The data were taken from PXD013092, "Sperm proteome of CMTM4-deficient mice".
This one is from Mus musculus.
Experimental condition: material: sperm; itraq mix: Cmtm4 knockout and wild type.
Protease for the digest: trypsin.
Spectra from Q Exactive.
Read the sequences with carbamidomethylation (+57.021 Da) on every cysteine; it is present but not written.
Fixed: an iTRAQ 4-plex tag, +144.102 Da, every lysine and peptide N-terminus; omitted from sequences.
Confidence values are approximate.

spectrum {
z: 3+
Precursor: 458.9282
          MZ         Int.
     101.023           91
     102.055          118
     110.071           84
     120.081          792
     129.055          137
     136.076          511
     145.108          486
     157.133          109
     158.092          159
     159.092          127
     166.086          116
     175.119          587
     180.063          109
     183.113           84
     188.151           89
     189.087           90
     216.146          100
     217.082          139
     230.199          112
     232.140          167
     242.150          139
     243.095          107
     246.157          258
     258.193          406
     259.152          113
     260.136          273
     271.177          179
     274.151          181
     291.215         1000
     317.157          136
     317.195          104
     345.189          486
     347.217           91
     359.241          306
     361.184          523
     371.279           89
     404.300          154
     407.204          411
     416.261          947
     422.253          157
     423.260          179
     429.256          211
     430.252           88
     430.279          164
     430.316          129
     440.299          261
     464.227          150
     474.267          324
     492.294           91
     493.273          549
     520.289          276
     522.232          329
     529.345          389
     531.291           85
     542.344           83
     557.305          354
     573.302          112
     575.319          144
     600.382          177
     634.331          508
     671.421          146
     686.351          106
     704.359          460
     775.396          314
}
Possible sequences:
1) TDITEAALGALR, 99%
Mass error: -0.6 ppm | Matched intensity: 38% | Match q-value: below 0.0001 | Protein: NADPH:adrenodoxin oxidoreductase, mitochondrial (Fdxr, Q61578) | Position in protein: 208-219 | Neutral mass: 1373.763 Da | Residues the ladder does not order: A10-L11
Marked peaks: imm(E) (102.06) | whole tag (145.11) | y1-NH3 (158.09) | y1 (175.12) | int(ALG) (242.15) | b1 (246.16) | y2-NH3 (271.18) | y3 (359.24) | b2 (361.18) | y4 (416.26) | b3 (474.27) | y5 (529.35) | b4-H2O (557.31) | b4 (575.32) | y6 (600.38) | y7 (671.42) | b5-H2O (686.35) | b5 (704.36) | b6 (775.40)